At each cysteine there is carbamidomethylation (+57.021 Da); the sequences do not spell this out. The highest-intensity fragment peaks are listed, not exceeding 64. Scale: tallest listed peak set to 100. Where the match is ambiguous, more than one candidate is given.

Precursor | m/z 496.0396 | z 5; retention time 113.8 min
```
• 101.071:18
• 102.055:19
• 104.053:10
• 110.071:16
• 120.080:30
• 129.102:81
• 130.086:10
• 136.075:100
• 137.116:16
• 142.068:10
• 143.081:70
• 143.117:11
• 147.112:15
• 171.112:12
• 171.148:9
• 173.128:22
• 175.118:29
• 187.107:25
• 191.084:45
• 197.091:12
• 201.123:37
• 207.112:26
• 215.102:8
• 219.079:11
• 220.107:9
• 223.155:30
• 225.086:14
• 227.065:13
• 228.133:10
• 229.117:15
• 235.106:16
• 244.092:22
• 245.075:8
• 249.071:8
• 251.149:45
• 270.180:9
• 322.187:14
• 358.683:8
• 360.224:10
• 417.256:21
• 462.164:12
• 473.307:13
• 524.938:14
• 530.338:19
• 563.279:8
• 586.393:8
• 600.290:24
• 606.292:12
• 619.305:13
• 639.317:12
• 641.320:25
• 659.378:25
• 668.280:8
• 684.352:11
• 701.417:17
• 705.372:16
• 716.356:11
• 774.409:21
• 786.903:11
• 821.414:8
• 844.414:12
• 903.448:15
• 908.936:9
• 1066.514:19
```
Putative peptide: SMQDVVEDYKSKYEDEINKR [99%]
Error: +1.1 ppm; Cleavages seen: 15 of 19
Marked peaks: y1 at 175.118, y3 at 417.256, y4 at 530.338, y5 at 659.378, y6 at 774.409, y7 at 903.448, y8 at 1066.514, y10^2 at 641.320, y11^2 at 705.372, y12^2 at 786.903, y12^3 at 524.938, y13^2 at 844.414, y13^3 at 563.279, y14^2 at 908.936, y14^3 at 606.292, y15^3 at 639.317, b2 at 219.079, b4 at 462.164, a2 at 191.084, immonium Q at 101.071, immonium E at 102.055, immonium M at 104.053, immonium Y at 136.075

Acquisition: The sample derives from Homo sapiens. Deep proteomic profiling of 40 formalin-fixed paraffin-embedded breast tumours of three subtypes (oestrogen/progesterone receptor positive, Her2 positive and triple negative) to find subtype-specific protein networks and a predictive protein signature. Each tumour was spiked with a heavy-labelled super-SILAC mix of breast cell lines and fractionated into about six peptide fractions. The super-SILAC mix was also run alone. The sample: material: breast tumour tissue (FFPE) spiked with super-SILAC mix. The enzyme used for digestion was trypsin. Which fragmentation method? HCD.